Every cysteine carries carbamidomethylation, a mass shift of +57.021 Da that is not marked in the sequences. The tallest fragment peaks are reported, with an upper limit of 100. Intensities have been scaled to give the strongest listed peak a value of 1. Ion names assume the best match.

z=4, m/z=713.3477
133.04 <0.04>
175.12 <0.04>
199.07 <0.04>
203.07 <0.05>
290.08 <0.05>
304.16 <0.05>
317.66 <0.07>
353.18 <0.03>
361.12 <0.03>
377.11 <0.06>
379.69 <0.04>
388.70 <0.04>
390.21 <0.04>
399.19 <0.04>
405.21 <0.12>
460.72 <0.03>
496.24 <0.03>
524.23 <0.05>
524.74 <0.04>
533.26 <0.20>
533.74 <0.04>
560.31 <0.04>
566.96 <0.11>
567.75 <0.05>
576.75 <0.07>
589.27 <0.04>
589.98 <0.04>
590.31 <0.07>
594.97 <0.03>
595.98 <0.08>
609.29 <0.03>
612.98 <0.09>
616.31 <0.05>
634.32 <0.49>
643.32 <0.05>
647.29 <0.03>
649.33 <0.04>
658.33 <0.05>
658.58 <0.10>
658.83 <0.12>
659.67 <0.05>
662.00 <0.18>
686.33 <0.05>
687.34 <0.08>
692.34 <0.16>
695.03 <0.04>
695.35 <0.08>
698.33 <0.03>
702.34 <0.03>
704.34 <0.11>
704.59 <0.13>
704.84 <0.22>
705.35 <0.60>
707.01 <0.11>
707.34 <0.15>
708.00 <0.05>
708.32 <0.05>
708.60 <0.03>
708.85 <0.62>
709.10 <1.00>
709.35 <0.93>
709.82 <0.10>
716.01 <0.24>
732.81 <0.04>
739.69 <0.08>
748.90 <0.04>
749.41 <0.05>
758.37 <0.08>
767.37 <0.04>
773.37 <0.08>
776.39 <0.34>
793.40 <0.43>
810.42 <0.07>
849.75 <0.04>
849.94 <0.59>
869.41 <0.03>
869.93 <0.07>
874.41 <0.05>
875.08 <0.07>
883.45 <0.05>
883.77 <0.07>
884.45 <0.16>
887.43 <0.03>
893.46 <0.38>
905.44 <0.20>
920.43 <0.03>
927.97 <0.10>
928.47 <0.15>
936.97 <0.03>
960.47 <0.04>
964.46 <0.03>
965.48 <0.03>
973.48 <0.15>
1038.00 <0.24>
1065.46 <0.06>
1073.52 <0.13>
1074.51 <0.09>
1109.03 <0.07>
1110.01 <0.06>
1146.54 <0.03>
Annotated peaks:
mz,ion
709.10,parent-NH3^4
709.35,parent-NH3^4 isotope
708.85,parent-H2O^4
705.35,y_6
849.94,b_16^2
634.32,y_5
793.40,b_15^2
893.46,b_17^2
776.39,y_7
716.01,b_20^3
1038.00,b_19^2
533.26,y_4
905.44,y_8
692.34,b_19^3
884.45,b_17-H2O^2
973.48,b_18^2
1073.52,b_20^2
405.21,y_3
566.96,b_16^3
595.98,b_17^3
687.34,y_6-H2O
695.35,b_13^2
758.37,y_7-H2O
773.37,b_22^3
739.69,b_21^3
576.75,y_10^2
1109.03,b_21^2
317.66,y_5^2
377.11,int SCE
1065.46,y_9
304.16,y_2
203.07,b_2
686.33,b_13-H2O^2
616.31,y_5-H2O
567.75,y_10-H2O^2
883.45,y_24^3
290.08,int CE
524.23,y_9-H2O^2
388.70,y_7^2
133.04,Imm-C(cam)
849.75,b_24^3
379.69,y_7-H2O^2
399.19,b_4
175.12,y_1
649.33,b_6
353.18,y_6^2
964.46,b_18-H2O^2
702.34,y_19^3
887.43,y_8-H2O
361.12,int CEA
Ranked matches:
* SDPVLHPSEERAAPVLSCEAATQTER (0.99)
Calculated monoisotopic mass: 2849.3614 Da
Precursor mass error: +0.1 ppm
Share of listed intensity explained: 73%
Bonds covered: 16 of 25

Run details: Sample details: run type: standard. Peptides were fragmented with HCD. Sample: chemically synthesised peptides.